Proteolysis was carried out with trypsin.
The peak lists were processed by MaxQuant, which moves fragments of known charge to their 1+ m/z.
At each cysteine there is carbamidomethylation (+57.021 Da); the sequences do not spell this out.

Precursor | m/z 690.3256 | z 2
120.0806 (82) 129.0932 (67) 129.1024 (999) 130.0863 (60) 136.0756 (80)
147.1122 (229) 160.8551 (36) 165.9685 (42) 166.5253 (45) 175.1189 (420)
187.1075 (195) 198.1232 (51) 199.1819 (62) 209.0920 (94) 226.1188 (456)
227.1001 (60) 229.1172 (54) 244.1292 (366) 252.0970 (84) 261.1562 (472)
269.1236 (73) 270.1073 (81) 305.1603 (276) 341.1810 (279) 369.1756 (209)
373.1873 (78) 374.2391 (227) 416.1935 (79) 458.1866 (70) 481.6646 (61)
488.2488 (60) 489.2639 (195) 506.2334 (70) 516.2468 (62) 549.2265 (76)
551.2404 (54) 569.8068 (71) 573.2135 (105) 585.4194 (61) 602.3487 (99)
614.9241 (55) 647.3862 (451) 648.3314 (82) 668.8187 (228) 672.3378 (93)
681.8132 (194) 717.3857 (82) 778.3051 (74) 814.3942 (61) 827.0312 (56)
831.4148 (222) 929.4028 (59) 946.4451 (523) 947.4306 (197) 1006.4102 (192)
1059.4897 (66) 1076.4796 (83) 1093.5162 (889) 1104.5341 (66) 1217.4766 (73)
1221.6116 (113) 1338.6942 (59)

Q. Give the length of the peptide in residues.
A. Residue count: 11.

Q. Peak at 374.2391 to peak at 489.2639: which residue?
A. The gap comes to 115.0248. The residue that fits is aspartate (D), residue mass 115.0269.

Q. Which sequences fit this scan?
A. (+43.01)-DKFDNDLDLNK
How sure: 90%

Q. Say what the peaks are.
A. 129.1024 -> y_1-H2O, 1093.5162 -> y_9, 946.4451 -> y_8, 261.1562 -> y_2, 244.1292 -> y_2-NH3, 147.1122 -> y_1, 374.2391 -> y_3, 831.4148 -> y_7, 489.2639 -> y_4, 681.8132 -> precursor-NH3(2+), 1006.4102 -> b_8, 1221.6116 -> y_10, 602.3487 -> y_5, 1076.4796 -> y_9-NH3, 717.3857 -> y_6, 120.0806 -> imm. F, 270.1073 -> b_2-NH3, 416.1935 -> b_3-H2O, 549.2265 -> b_4, 778.3051 -> b_6, 269.1236 -> b_2-H2O, 458.1866 -> DNDL internal, 814.3942 -> y_7-NH3, 130.0863 -> y_1-NH3, 229.1172 -> DL internal, 551.2404 -> b_9-H2O(2+)

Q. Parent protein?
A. Reticulocalbin-3 (LOC118273583, A0A9R0DAV5, Spodoptera frugiperda), residues 243 to 253; it is shared, with other genes numbering 2.

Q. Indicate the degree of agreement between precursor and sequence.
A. +0.1 ppm, based on a calculated m/z of 690.3255.